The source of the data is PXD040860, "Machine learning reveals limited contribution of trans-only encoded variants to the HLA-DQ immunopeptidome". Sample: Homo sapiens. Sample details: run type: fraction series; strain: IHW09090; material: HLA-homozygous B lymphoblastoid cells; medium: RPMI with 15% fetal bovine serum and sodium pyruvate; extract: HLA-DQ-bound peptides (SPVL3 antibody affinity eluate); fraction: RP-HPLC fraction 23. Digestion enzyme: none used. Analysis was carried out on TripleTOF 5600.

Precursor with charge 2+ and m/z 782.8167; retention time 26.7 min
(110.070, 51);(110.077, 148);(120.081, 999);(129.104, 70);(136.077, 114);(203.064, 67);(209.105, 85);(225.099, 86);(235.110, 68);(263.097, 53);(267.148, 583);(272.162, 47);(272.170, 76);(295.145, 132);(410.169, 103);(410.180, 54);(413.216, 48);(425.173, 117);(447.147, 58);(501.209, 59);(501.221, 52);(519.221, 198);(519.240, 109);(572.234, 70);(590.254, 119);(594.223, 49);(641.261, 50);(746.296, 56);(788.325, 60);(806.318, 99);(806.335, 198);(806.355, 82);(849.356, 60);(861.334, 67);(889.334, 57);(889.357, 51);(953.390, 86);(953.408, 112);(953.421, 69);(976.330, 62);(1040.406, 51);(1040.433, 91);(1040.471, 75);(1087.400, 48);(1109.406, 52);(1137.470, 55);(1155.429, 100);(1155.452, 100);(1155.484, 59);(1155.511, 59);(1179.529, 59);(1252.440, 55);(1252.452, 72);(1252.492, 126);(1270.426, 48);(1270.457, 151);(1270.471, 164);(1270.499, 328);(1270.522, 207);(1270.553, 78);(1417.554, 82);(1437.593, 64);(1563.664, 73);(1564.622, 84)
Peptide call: FFDDSFSEAHSEF
Reliability: 0.99
Mods: none
Elemental formula: C72H89N15O25
Theoretical neutral mass: 1563.6154 Da
Bond coverage: 9 of 12
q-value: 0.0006
From protein: Protein disulfide-isomerase A3 (PDIA3, P30101)
Protein positions: 159-171
Protein's organism: Homo sapiens
Precursor neutral mass: 1563.619 Da
Stretches of unproven order: S7-E8, H10-S11, E12-F13
Annotated peaks: {"F immonium": 120.081, "a2": 267.148, "b11": 1270.499, "y4": 519.221, "y7": 806.335, "b2": 295.145, "b11-H2O": 1252.492, "y5": 590.254, "y8": 953.408, "b3": 410.169, "y10": 1155.452, "y9": 1040.433, "int HS": 225.099, "int AH": 209.105, "p": 1564.622, "y12": 1417.554, "int SF": 235.110, "y7-H2O": 788.325, "y4-H2O": 501.209, "y10-H2O": 1137.470, "H immonium": 110.070, "b5-H2O": 594.223}